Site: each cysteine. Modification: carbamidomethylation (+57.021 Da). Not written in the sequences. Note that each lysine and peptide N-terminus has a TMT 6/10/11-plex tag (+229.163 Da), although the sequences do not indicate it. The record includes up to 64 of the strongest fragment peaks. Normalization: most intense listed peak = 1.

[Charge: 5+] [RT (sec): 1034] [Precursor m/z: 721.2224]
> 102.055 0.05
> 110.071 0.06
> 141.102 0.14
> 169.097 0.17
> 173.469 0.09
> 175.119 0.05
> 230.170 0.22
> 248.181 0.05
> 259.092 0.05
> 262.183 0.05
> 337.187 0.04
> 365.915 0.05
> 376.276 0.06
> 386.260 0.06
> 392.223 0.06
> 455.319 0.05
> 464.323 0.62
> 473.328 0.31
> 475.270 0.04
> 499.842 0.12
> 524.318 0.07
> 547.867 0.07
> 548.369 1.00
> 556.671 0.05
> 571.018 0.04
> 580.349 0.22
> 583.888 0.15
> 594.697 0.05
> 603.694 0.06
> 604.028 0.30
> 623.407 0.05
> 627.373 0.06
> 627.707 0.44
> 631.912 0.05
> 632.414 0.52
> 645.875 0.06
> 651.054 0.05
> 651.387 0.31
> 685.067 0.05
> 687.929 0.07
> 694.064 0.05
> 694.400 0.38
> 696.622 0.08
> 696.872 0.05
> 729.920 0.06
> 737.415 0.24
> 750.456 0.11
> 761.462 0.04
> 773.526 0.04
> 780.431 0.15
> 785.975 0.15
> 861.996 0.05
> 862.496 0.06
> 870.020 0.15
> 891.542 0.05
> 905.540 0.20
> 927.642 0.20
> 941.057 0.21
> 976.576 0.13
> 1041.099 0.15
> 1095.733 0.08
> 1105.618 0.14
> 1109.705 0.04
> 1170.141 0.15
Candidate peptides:
1) EAPKKEEAPAAAAEEEPAPAPKPK	0.99
Mass error: +0.4 ppm; Cleavages seen: 16 of 23; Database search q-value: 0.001; From protein: Elongation factor 1-gamma-like protein (CTHT_0067860, G0SGX0); Measured neutral mass: 3601.076 Da; Stretches of unproven order: E1-E7, P21-K22
Explained peaks:
376.276  y1
473.328  y2
927.642  y4
464.323  y4++
499.842  y5++
1095.733  y6
548.369  y6++
365.915  y6+++
583.888  y7++
632.414  y8++
761.462  y10++
750.456  b7++
785.975  b8++
524.318  b8+++
556.671  b9+++
870.020  b10++
580.349  b10+++
905.540  b11++
604.028  b11+++
941.057  b12++
627.707  b12+++
976.576  b13++
651.387  b13+++
1041.099  b14++
694.400  b14+++
1105.618  b15++
737.415  b15+++
1170.141  b16++
780.431  b16+++
455.319  y2-H2O
687.929  y9-H2O++
141.102  internal AP-CO
169.097  internal AP
259.092  internal EE
337.187  internal PAPA
623.407  internal PAPK
102.055  imm. E
230.170  intact tag

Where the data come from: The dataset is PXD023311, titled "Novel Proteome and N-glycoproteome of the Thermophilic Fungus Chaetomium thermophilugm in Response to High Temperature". Organism(s): Thermochaetoides thermophila. The sample was digested using trypsin. Instrument used: Q Exactive Plus. Fragmentation used: HCD.